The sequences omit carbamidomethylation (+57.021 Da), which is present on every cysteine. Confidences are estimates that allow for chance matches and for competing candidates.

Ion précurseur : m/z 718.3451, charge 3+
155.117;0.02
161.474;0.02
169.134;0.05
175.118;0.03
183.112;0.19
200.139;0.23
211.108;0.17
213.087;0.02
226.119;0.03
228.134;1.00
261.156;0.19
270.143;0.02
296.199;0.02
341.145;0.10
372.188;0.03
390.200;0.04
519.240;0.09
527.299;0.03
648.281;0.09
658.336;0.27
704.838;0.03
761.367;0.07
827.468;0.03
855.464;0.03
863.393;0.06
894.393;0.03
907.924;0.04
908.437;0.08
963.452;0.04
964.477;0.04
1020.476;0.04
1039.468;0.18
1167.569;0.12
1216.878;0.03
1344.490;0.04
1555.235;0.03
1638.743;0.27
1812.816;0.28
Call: INISSPDQMKMFLEEENK
Posterior probability: 99%
PTMs: none
Theoretical neutral mass: 2152.0180 Da
Bonds covered: 13 of 17
Order not fixed by the main ion series: P6-M9, N17-K18
Fragment annotation: b2 = 228.134, y15 = 1812.816, y13 = 1638.743, a2 = 200.139, y2 = 261.156, y8 = 1039.468, b2-NH3 = 211.108, y9 = 1167.569, int(PDQ) = 341.145, y5 = 648.281, y4 = 519.240, y7 = 908.437, y6 = 761.367, y14 2+ = 863.393, y3 = 390.200, y16 2+ = 963.452, y17 2+ = 1020.476, y3-H2O = 372.188, y11-H2O 2+ = 704.838, int(PD) = 213.087

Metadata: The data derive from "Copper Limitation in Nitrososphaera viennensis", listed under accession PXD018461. The biological material was derived from Nitrososphaera viennensis EN76. Conditions of this sample: strain: EN76; material: cells; treatment: copper limitation (TETA chelator); time: 13 days; extract: TRIzol protein extract. Proteolytic enzyme: trypsin. Spectra were acquired on Q Exactive Plus. Fragment peaks have been charge-reduced to 1+ wherever their charge could be determined.